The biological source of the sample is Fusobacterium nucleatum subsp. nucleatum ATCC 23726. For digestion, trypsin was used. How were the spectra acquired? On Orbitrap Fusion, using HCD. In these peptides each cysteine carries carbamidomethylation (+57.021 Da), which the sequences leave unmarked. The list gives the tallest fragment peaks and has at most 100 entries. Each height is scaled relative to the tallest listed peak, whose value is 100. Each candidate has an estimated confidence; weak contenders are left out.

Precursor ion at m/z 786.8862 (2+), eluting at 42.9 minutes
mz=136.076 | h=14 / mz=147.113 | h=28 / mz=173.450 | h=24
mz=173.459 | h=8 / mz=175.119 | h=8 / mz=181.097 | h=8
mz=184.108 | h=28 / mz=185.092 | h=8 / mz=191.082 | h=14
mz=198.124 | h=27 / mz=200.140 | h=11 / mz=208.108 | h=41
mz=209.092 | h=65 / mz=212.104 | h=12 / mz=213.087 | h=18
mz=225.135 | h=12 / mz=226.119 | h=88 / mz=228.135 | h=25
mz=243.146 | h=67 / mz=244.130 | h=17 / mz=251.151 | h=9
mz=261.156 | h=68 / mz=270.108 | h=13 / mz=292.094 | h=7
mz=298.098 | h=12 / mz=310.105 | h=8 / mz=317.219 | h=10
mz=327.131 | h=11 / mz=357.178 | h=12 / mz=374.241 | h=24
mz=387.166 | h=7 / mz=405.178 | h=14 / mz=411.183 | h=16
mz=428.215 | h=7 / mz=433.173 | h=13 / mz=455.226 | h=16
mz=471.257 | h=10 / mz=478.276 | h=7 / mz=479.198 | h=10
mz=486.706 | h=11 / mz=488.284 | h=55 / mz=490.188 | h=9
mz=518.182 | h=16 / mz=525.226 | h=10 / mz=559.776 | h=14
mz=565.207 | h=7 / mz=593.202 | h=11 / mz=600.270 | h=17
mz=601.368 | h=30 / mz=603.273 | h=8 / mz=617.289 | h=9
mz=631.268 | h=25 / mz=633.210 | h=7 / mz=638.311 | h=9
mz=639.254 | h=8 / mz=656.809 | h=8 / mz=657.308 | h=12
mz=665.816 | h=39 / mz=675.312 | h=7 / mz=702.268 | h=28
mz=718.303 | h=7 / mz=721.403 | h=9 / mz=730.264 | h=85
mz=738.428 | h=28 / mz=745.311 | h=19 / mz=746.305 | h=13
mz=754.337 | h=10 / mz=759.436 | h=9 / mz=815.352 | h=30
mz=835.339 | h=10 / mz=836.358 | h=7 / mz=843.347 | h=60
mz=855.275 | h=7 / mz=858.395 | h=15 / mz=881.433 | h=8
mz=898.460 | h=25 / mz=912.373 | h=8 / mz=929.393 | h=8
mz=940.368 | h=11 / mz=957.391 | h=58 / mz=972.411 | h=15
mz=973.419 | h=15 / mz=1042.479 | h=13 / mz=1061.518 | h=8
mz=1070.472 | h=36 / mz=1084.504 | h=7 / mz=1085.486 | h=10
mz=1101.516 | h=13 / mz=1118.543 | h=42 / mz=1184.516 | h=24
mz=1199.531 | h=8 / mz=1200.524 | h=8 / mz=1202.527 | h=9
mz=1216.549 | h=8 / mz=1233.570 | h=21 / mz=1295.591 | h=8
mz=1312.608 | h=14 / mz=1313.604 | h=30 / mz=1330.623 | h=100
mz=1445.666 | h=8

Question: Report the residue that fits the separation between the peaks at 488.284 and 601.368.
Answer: Observed 113.084, residue mass 113.084, matched to leucine or isoleucine (L/I).

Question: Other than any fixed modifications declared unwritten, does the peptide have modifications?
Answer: Yes, report deamidation on N4.

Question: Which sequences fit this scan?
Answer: KNPN[+0.9840]GYCHINLNK (confident)

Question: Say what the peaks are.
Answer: 136.076 (Y immonium); 147.113 (y1); 184.108 (int(NP-CO)); 185.092 (int(PN[+0.9840]-CO)); 200.140 (int(IN-CO)); 212.104 (int(NP)); 213.087 (int(PN[+0.9840])); 225.135 (b2-H2O); 226.119 (b2-NH3); 228.135 (int(IN)); 243.146 (b2); 244.130 (y2-NH3); 251.151 (int(HI)); 261.156 (y2); 270.108 (int(PN[+0.9840]G)); 298.098 (int(CH)); 327.131 (int(NPN[+0.9840])); 374.241 (y3); 411.183 (int(CHI)); 433.173 (int(PN[+0.9840]GY)); 455.226 (b4); 471.257 (y4-NH3); 478.276 (int(HINL)); 486.706 (b8 2+); 488.284 (y4); 518.182 (int(GYCH)); 525.226 (int(CHIN)); 559.776 (y9 2+); 593.202 (int(PN[+0.9840]GYC)); 600.270 (b10 2+); 601.368 (y5); 617.289 (y10 2+); 656.809 (b11 2+); 657.308 (b11 2+ M+1); 665.816 (y11 2+); 675.312 (b6); 721.403 (y6-NH3); 730.264 (int(PN[+0.9840]GYCH)); 738.428 (y6); 835.339 (b7); 881.433 (y7-NH3); 898.460 (y7); 1061.518 (y8); 1085.486 (b9); 1101.516 (y9-NH3); 1118.543 (y9); 1199.531 (b10); 1200.524 (b10 M+1); 1216.549 (y10-NH3); 1233.570 (y10); 1295.591 (b11-NH3); 1312.608 (b11); 1313.604 (y11-NH3); 1330.623 (y11)

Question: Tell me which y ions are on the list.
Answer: y1, y2, y3, y4, y5, y6, y7, y8, y9, y10 and y11.

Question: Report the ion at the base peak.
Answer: The m/z 1330.623 peak is y11, meaning the last 11 residues (PNGYCHINLNK), charge 1+.

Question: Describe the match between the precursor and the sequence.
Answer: The calculated m/z comes out at 786.8830, for an error of +4.1 ppm.